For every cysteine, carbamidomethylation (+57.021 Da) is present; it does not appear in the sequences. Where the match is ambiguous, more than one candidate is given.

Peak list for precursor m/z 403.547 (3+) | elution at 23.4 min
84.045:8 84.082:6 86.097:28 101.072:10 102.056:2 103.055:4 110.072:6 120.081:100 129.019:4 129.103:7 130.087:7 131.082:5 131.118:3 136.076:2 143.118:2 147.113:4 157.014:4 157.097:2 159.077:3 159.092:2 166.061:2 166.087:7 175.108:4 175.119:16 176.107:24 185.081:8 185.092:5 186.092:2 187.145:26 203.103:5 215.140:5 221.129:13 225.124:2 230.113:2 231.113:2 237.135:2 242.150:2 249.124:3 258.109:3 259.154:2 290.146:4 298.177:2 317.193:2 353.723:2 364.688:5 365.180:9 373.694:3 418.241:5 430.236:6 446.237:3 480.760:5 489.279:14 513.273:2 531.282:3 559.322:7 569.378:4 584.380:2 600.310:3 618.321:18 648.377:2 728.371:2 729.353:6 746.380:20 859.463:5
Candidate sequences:
1. FTTLQEAKDR [99%]
Modified residues: none | Elemental formula: C52H85N15O18 | Intensity explained: 73% | Cleavages seen: 9 of 9 | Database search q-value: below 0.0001 | Protein: Uricase (uox, A0A8C4IAE6) | Organism: Dicentrarchus labrax | Stretches of unproven order: none
Assignments: 120.08 is imm F, 86.10 is imm L/I, 187.15 is internal TL-CO, 746.38 is y6, 618.32 is y5, 175.12 is y1, 489.28 is y4, 221.13 is a2, 101.07 is imm Q, 365.18 is y6-NH3++, 84.05 is imm E-H2O, 729.35 is y6-NH3, 430.24 is y7++, 84.08 is imm K-NH3, 364.69 is y6-H2O++, 215.14 is internal TL, 480.76 is y8++, 203.10 is internal TT, 859.46 is y7, 185.09 is internal TT-H2O, 418.24 is y3, 290.15 is y2, 175.11 is internal TT-CO, 531.28 is y9++, 249.12 is b2, 600.31 is y5-H2O, 258.11 is internal QE, 373.69 is y6++, 231.11 is b2-H2O, 242.15 is internal LQ, 102.06 is imm E, 230.11 is internal QE-CO, 728.37 is y6-H2O

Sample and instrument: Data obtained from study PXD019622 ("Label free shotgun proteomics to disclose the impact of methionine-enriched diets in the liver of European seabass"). Derived from Dicentrarchus labrax. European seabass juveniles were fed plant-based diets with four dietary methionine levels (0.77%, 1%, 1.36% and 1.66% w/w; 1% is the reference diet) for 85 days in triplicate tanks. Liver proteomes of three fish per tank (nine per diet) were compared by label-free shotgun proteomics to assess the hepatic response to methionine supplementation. Conditions of this sample: material: liver; time: 85 days of feeding. Peptides were produced with trypsin as the protease. Instrument | Q Exactive.